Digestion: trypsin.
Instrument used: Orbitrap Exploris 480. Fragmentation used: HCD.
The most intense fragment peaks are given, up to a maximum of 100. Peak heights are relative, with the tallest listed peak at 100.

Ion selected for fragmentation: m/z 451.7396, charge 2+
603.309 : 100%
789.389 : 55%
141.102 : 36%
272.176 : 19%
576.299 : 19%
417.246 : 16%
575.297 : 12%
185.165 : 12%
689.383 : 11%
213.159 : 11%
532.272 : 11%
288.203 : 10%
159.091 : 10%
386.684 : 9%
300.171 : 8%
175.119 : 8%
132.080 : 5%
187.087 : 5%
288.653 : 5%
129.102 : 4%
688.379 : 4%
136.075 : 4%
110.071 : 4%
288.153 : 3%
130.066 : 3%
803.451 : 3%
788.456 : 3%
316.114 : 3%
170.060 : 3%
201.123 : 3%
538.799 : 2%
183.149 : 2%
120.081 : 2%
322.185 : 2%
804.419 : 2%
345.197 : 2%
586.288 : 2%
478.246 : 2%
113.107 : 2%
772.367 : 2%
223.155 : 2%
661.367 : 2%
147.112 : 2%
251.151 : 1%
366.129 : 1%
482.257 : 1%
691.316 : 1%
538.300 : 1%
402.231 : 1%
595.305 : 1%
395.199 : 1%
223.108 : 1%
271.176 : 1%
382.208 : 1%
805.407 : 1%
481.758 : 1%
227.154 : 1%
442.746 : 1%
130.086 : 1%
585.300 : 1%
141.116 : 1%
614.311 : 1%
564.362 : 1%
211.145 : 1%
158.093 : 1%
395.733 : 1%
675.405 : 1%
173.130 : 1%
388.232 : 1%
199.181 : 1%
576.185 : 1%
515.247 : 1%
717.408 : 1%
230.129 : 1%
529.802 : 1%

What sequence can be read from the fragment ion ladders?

Taking the precursor at m/z 451.7396 with its charge of 2+, we get a neutral mass of 901.465 Da.

y series read C-terminus first; origin at water plus a proton (19.018):
y1 175.119: +156.101 = R
y2 288.203: +113.084 = L/I
y3 417.246: +129.043 = E
y4 532.272: +115.026 = D
y5 603.309: +71.037 = A
y6 789.389: +186.080 = W
From the last y ion to the whole peptide (MH+): 113.08 = L/I

The spectrum matches IWADELR, whose calculated mass is 901.466 Da. The mass differences alone cannot distinguish L from I.

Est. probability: 99%
Peak assignments: {"y1": 175.119, "y2": 288.203, "y3": 417.246, "y4": 532.272, "y5": 603.309, "y6": 789.389, "y6(2+)": 395.199, "b2": 300.171, "y1-17": 158.093, "y2-17": 271.176, "y4-17": 515.247, "y5-18": 585.300, "y5-17": 586.288, "y6-17": 772.367, "y6-17(2+)": 386.684, "a2": 272.176, "internal ADE": 316.114, "imm W": 159.091}